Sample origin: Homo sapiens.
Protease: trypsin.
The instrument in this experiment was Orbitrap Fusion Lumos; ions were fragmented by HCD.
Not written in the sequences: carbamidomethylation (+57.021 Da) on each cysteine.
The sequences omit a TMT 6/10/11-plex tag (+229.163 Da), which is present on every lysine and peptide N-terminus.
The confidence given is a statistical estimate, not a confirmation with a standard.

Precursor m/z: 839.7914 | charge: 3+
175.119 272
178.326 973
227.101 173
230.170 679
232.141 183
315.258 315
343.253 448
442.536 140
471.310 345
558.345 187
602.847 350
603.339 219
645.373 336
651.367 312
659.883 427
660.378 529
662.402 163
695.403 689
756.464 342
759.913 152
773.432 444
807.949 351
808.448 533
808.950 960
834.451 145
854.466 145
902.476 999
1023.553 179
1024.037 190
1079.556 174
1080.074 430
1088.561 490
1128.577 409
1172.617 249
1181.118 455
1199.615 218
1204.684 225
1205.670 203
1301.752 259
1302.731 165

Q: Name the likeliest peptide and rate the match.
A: LQSSQEPEAPPPRDVALLQGR
Probability correct: 0.99
Also possible: nothing close

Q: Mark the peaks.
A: 175.119 = y1 +R; 232.141 = y2 +G; 756.464 = y7; 659.883 = y12(2+); 695.403 = y13(2+) +A; 759.913 = y14(2+) +E; 808.448 = y15(2+) +P; 1024.037 = y19(2+); 343.253 = b1 +L; 471.310 = b2 +Q; 558.345 = b3 +S; 645.373 = b4 +S; 773.432 = b5 +Q; 902.476 = b6 +E; 1128.577 = b8 +PE; 1199.615 = b9 +A; 854.466 = y8-NH3; 1204.684 = y11-NH3; 602.847 = y11-NH3(2+); 1301.752 = y12-NH3; 651.367 = y12-NH3(2+); 1079.556 = y20-NH3(2+); 315.258 = a1; 227.101 = internal-EP; 230.170 = tag ion; 660.378 = y12(2+)+i; 808.950 = y15(2+)+i

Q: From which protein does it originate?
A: Melanoma-associated antigen D2 (MAGED2, Q9UNF1), residues 262 to 282.

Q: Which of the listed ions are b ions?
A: b1, b2, b3, b4, b5, b6, b8 and b9.